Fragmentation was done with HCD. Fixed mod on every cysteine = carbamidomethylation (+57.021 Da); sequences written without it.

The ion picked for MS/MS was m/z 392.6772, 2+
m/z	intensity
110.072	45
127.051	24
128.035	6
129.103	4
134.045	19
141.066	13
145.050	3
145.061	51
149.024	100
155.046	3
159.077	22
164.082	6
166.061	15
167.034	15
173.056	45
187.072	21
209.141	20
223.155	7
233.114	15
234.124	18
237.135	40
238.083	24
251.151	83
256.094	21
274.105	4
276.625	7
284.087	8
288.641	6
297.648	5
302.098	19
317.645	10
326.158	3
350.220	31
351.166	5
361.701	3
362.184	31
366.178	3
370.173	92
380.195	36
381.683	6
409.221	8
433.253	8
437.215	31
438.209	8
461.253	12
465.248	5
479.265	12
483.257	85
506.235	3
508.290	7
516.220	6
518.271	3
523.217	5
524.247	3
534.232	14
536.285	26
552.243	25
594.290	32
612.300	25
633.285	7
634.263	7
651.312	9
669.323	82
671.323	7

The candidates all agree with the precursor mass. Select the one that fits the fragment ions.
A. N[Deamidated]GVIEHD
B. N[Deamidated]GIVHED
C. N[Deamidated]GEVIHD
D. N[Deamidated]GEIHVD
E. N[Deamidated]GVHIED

D = N[Deamidated]GEIHVD.

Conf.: 0.99
Fragment annotation: 110.072 = Imm-H | 134.045 = y1 | 145.061 = a2 | 155.046 = b2-H2O | 159.077 = internal GE-CO | 173.056 = b2 | 187.072 = internal GE | 209.141 = internal HV-CO | 223.155 = internal IH-CO | 233.114 = y2 | 237.135 = internal HV | 251.151 = internal IH | 274.105 = a3 | 276.625 = b5²⁺ | 284.087 = b3-H2O | 297.648 = y5-H2O²⁺ | 302.098 = b3 | 317.645 = b6-NH3²⁺ | 326.158 = b6²⁺ | 350.220 = internal IHV | 362.184 = internal EIH-H2O | 370.173 = y3 | 380.195 = internal EIH | 437.215 = internal GEIH | 465.248 = y4-H2O | 479.265 = internal EIHV | 483.257 = y4 | 524.247 = a5 | 534.232 = b5-H2O | 552.243 = b5 | 594.290 = y5-H2O | 612.300 = y5 | 651.312 = b6 | 669.323 = y6